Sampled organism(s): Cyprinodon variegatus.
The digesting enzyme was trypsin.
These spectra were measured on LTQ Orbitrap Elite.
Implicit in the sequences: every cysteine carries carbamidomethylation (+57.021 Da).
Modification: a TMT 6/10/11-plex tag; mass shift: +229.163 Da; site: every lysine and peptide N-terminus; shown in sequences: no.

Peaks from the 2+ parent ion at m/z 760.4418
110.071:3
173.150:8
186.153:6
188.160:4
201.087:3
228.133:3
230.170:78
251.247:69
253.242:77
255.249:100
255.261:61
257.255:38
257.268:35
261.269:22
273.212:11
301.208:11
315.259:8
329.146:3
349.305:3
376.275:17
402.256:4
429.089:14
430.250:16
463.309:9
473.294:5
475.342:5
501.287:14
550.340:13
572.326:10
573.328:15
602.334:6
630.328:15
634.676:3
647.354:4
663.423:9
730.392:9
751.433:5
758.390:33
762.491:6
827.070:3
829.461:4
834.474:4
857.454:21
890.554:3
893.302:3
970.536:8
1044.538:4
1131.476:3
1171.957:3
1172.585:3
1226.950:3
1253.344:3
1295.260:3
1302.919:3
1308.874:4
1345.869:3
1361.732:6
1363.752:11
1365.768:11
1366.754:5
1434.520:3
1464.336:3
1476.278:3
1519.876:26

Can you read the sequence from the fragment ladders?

From precursor m/z 760.4418 and charge 2+, the neutral mass comes to 1518.869 Da.

Take water plus a proton (19.018) as the start and read the y series from the C-terminus:
y1 376.275: +357.257 = K(+229.16)
y2 463.309: +87.034 = S
y3 550.340: +87.031 = S
y4 663.423: +113.083 = L/I
y5 762.491: +99.068 = V
y6 890.554: +128.063 = Q
Gap from the last y ion to MH+: 629.32 = a stretch that the mass alone does not identify

The b series is read from the N-terminus and starts from a proton (1.007):
b1 301.208: +300.201 = A with the terminal +229.16
b2 430.250: +129.042 = E
b3 501.287: +71.037 = A
b4 630.328: +129.041 = E
b5 758.390: +128.062 = Q
b6 857.454: +99.064 = V
b7 970.536: +113.082 = L/I
MH+ - H2O - last b ion: 531.33 = a stretch that the mass alone does not identify

Spectrum assigned to AEAEQVLSSK (calc. 1518.866 Da). Caveat: nothing in these steps tells L from I.

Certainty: secure
Peak annotations: tag ion at 230.170, a1 at 273.212, b1 at 301.208, internal AEQ at 329.146, y1 at 376.275, a2 at 402.256, b2 at 430.250, y2 at 463.309, a3 at 473.294, b3 at 501.287, y3 at 550.340, a4 at 602.334, b4 at 630.328, y4 at 663.423, a5 at 730.392, prec-H2O^2 at 751.433, b5 at 758.390, y5 at 762.491, a6 at 829.461, b6 at 857.454, y6 at 890.554, b7 at 970.536, prec at 1519.876